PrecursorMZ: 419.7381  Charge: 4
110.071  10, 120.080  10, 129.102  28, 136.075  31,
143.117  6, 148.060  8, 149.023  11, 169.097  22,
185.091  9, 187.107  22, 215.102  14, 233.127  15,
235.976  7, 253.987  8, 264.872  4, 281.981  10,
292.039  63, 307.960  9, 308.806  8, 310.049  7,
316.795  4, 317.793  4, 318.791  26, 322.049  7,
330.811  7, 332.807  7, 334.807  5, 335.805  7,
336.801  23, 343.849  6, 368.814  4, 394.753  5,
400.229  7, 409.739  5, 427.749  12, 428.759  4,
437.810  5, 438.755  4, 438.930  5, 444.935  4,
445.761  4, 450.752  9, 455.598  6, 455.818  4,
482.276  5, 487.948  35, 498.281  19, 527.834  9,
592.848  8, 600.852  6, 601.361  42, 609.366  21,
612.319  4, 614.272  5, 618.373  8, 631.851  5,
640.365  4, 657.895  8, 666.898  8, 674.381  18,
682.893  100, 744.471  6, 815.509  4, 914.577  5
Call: VDPYMRVAAKRLKE [99%]
Mods: none
Theoretical neutral mass: 1674.9239 Da
Precursor error: -0.4 ppm
Share of listed intensity explained: 38%
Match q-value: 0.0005
Protein: Prostaglandin reductase 1 (PTGR1, Q14914)
Protein positions: 46-59
Organism: Homo sapiens
Observed mass: 1674.923 Da
Identified fragments:
- immonium Y, 136.075
- y(1), 148.060
- a(2), 187.107
- b(2), 215.102
- y(11)(3+), 455.598
- y(12)(3+), 487.948
- y(10)-17(2+), 592.848
- y(10)(2+), 601.361
- y(11)-17(2+), 674.381
- y(11)(2+), 682.893
- y(6), 744.471
- y(7), 815.509
- y(8), 914.577

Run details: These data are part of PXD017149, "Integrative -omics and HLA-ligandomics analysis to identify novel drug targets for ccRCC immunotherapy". The sample derives from Homo sapiens. Experimental condition: material: tumor tissue; clinical group: clear cell renal cell carcinoma; extract: HLA class II peptides (Tü39 and L243 immunoprecipitation). No protease was used to prepare these peptides. Acquisition: HCD on LTQ Orbitrap.